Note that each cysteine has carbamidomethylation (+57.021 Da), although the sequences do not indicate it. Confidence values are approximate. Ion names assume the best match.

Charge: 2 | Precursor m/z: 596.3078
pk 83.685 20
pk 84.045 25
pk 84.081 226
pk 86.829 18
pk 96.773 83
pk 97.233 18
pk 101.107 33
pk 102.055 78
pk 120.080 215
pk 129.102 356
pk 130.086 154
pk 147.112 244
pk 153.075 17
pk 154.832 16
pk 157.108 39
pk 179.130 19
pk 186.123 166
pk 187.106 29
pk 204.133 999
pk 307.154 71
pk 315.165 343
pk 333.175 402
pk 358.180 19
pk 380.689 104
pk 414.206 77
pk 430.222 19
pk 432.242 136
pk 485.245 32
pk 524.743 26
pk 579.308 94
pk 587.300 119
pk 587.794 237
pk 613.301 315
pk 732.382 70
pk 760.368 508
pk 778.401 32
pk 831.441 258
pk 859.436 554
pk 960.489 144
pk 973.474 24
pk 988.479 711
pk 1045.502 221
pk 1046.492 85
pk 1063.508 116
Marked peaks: y1+ +K = 147.112; y2+ +G = 204.133; y3+ +E = 333.175; y4+ +V = 432.242; y5+ +F = 579.308; b5+ = 613.301; b5++ = 307.154; b6+ +F = 760.368; b6++ = 380.689; b7+ +V = 859.436; b7++ = 430.222; b8+ +E = 988.479; b9+ +G = 1045.502; y1-H2O+ = 129.102; y1-NH3+ = 130.086; y2-H2O+ = 186.123; y2-NH3+ = 187.106; y3-H2O+ = 315.165; a7+ = 831.441; a8+ = 960.489; parent-H2O++ = 587.300; parent-NH3++ = 587.794; imm E-H2O = 84.045; imm K-NH3 = 84.081; imm K = 101.107; imm E = 102.055; imm F = 120.080
Sequence: RQQAEFVEGK
Est. probability: 0.99
Chemical formula: C51H82N16O17; Theoretical neutral mass: 1190.6044 Da; Precursor error: -2.8 ppm; Matched intensity: 90%; Bond coverage: 5 of 9

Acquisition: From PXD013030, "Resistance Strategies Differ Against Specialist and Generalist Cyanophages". The sample: organism: Synechococcus; treatment: cyanophage infection. Enzymatic digestion was performed using trypsin. The peptide ions were fragmented by HCD; the mass spectrometer was Q Exactive.